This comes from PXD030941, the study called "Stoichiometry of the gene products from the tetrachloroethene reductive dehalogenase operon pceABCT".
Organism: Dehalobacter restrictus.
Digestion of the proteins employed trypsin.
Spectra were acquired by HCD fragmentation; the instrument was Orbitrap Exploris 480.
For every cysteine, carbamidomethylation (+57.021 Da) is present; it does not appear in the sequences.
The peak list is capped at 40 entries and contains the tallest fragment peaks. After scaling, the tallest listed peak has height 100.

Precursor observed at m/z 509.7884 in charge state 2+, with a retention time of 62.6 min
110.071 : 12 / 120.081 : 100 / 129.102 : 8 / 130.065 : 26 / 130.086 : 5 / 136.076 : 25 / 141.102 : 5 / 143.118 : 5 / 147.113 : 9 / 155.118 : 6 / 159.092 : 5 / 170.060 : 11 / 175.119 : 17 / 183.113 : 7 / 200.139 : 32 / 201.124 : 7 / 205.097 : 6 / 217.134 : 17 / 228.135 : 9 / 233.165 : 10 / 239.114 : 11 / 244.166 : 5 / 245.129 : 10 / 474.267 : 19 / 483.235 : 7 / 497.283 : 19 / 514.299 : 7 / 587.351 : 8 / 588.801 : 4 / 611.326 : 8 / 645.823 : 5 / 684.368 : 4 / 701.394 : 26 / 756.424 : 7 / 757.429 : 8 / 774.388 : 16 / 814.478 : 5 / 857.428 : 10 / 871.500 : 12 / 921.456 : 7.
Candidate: FGINLGLER, probability 99%
Mods: none; Chemical formula: C46H75N13O13; Share of listed intensity explained: 38%; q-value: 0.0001; Source protein: Dihydrofolate synthase/folylpolyglutamate synthase (GQ588_12965, A0A857DN49); Location: 17-25; Precursor neutral mass: 1017.562 Da; Stretches of unproven order: G6-E8
Peak labels:
120.081	imm F
701.394	y6
474.267	y4
175.119	y1
871.500	y8
587.351	y5
205.097	b2
814.478	y7
684.368	y6-NH3